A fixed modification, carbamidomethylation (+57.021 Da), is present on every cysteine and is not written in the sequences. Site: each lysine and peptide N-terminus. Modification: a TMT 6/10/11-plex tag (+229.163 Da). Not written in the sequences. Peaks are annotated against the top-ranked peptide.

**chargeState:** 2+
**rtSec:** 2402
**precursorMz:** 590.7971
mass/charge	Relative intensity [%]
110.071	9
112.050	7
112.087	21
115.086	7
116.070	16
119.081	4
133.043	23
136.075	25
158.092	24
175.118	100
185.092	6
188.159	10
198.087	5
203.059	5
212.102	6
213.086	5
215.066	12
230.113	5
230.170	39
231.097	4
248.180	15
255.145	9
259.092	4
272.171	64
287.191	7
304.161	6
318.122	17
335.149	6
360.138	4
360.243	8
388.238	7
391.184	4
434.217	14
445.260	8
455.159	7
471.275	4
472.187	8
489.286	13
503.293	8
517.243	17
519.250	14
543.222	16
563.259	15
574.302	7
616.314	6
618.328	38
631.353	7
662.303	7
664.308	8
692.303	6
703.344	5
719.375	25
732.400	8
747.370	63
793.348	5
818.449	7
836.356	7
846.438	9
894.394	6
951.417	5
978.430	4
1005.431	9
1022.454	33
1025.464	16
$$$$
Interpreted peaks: 175.118 = y1+ +R, 335.149 = y2+ +C, 434.217 = y3+ +V, 563.259 = y4+ +E, 692.303 = y5+ +E, 793.348 = y6+ +T, 894.394 = y7+ +T, 287.191 = b1+ +G, 388.238 = b2+ +T, 489.286 = b3+ +T, 618.328 = b4+ +E, 747.370 = b5+ +E, 846.438 = b6+ +V, 158.092 = y1-NH3+, 318.122 = y2-NH3+, 471.275 = b3-H2O+, 360.243 = a2+, 719.375 = a5+, 818.449 = a6+, 360.138 = int TEE, 112.087 = R-NH3 immonium, 133.043 = C(cam) immonium, 230.170 = whole tag
Sequence: GTTEEVCR
Est. probability: 99%
Other possibilities: none found
Monoisotopic mass: 1179.5757 Da
Intensity explained: 52%
Bonds covered: 7 of 7

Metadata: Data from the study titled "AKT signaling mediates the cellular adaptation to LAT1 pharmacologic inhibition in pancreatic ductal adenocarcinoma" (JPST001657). The sample is from Homo sapiens. The sample: strain: MIA PaCa-2; material: cells. Enzymatic digestion was performed using trypsin. Instrument | Q Exactive.